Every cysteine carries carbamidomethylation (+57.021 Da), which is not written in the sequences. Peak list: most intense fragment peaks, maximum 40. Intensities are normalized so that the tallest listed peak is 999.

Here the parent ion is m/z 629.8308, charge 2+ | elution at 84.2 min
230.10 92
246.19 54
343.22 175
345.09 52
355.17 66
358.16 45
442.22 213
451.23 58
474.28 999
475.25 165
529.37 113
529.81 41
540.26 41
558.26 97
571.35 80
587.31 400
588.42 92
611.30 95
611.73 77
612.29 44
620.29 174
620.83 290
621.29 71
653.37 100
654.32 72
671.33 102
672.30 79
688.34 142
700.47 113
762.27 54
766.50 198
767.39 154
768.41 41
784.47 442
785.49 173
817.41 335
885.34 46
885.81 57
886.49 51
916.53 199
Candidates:
#1 DNLVETIEVAR | confident, 99%
Elemental formula: C53H91N15O20
Calculated monoisotopic mass: 1257.6565 Da
Error: -7.5 ppm
Intensity explained: 59%
Backbone bonds with an ion: 7 of 10
Taxon: Prymnesium parvum
Observed mass: 1257.647 Da
Order not shown by the fragments: D1-N2, E8-V9, A10-R11
What each peak is:
230.10 92 b2
246.19 54 y2
343.22 175 b3
345.09 52 none
355.17 66 none
358.16 45 none
442.22 213 b4
451.23 58 none
474.28 999 y4
475.25 165 y4 M+1
529.37 113 none
529.81 41 none
540.26 41 none
558.26 97 none
571.35 80 b5
587.31 400 y5
588.42 92 y5 M+1
611.30 95 none
611.73 77 none
612.29 44 none
620.29 174 none
620.83 290 parent-H2O++
621.29 71 none
653.37 100 none
654.32 72 none
671.33 102 y6-NH3
672.30 79 b6
688.34 142 y6
700.47 113 none
762.27 54 none
766.50 198 none
767.39 154 none
768.41 41 none
784.47 442 none
785.49 173 none
817.41 335 y7
885.34 46 none
885.81 57 none
886.49 51 a8
916.53 199 y8

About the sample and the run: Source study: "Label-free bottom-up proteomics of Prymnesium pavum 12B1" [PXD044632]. The sample was taken from Prymnesium parvum. Enzymatic digestion was performed using trypsin. Acquisition: CID on Orbitrap Fusion. MS2 resolution: low (0.5 m/z tolerance).